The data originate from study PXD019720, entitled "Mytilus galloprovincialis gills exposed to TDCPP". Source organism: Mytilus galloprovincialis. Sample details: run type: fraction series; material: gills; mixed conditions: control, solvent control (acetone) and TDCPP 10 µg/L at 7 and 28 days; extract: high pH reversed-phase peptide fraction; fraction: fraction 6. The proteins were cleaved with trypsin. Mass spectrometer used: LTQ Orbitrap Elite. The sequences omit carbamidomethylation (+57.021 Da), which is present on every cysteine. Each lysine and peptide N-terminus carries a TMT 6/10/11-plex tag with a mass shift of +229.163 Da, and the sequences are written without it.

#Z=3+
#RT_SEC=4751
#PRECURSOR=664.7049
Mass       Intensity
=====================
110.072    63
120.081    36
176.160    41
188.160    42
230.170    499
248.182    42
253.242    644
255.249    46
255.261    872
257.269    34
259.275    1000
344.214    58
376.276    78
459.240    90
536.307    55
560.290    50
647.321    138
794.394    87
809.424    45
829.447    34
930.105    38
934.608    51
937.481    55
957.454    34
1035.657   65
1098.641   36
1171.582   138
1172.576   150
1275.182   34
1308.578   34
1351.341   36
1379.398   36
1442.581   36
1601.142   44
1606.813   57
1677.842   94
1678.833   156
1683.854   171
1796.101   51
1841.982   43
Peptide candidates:
1) NDTSFYTSNKK - probable, 90%
Modifications: only the fixed ones; Molecular formula: C80[13C]12H145N18[15N]3O27; Error: -0.2 ppm; Intensity explained: 22%; Backbone bonds with an ion: 8 of 10; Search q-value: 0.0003; Observed mass: 1991.093 Da
Ions assigned:
  120.08 F immonium
  230.17 tag ion
  344.21 b1
  376.28 y1
  459.24 b2
  560.29 b3
  647.32 b4
  794.39 b5
  934.61 y4
  957.45 b6
  1035.66 y5